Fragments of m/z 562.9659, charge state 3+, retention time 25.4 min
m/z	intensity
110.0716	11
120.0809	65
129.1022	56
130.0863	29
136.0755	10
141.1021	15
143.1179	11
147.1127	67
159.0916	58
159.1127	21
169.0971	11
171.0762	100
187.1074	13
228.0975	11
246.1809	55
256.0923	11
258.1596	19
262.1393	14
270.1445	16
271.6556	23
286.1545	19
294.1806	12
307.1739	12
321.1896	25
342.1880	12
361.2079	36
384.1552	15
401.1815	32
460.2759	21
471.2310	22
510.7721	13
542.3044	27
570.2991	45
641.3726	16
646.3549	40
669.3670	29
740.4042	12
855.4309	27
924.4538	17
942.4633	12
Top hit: GQREVVADSVWVDVK (0.99)
PTMs: none | Backbone bonds with an ion: 12 of 14 | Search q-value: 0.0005 | Order not fixed by the main ion series: G1-R3
Identified fragments: y_1-H2O 129.1022; y_1-NH3 130.0863; y_1 147.1127; imm. W 159.0916; internal SV-CO 159.1127; internal SV-H2O 169.0971; internal SV 187.1074; y_2 246.1809; internal VW-CO 258.1596; internal VW 286.1545; b_3 342.1880; y_3 361.2079; internal WVD 401.1815; y_4 460.2759; b_4 471.2310; a_5 542.3044; b_5 570.2991; a_6 641.3726; y_5 646.3549; b_6 669.3670; b_7 740.4042; b_8 855.4309; b_9-H2O 924.4538; b_9 942.4633

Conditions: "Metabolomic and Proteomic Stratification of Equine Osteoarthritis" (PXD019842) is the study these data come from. Sample source (organism): Equus caballus. Recorded for this sample: material: synovial fluid; extract: ProteoMiner depleted. The enzyme used for digestion was trypsin. Note that the instrument was Q Exactive.